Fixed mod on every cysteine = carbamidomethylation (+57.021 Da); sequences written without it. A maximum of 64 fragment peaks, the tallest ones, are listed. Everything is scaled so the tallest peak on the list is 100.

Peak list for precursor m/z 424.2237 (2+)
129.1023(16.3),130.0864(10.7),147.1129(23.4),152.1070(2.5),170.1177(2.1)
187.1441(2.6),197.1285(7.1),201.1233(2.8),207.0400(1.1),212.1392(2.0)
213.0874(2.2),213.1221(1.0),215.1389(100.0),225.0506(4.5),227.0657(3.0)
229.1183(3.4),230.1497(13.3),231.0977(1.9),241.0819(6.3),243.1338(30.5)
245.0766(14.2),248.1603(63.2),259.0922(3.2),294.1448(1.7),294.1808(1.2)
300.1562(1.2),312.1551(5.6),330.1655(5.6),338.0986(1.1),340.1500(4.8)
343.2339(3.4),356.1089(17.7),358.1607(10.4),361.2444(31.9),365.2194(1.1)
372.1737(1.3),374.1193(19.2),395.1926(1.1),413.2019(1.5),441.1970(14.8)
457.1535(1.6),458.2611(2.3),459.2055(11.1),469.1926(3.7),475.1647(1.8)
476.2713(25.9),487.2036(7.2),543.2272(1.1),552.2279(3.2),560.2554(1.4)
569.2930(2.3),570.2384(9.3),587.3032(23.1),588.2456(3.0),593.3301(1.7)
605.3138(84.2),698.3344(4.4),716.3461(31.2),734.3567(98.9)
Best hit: LEEDLTK [very high]
Molecular formula: C36H62N8O15
Neutral mass: 846.433 Da
Order not fixed by the main ion series: none
Identified fragments:
215.14,a2
734.36,y6
605.31,y5
248.16,y2
361.24,y3
716.35,y6-18
243.13,b2
476.27,y4
147.11,y1
587.30,y5-18
374.12,internal EED
356.11,internal EED-18
129.10,y1-18
245.08,internal ED
230.15,y2-18
459.21,a4
130.09,y1-17
358.16,internal EDL
487.20,b4
241.08,internal EE-18
330.17,internal DLT
312.16,internal DLT-18
340.15,internal EDL-18
469.19,b4-18
343.23,y3-18
229.12,internal DL
259.09,internal EE
227.07,internal ED-18
201.12,internal DL-28
458.26,y4-18
231.10,internal EE-28
372.17,b3

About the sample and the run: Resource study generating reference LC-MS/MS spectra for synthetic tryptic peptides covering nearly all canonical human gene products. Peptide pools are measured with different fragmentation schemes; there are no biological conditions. Recorded for this sample: run type: standard. Peptide fragmentation: HCD. Origin: chemical peptide synthesis.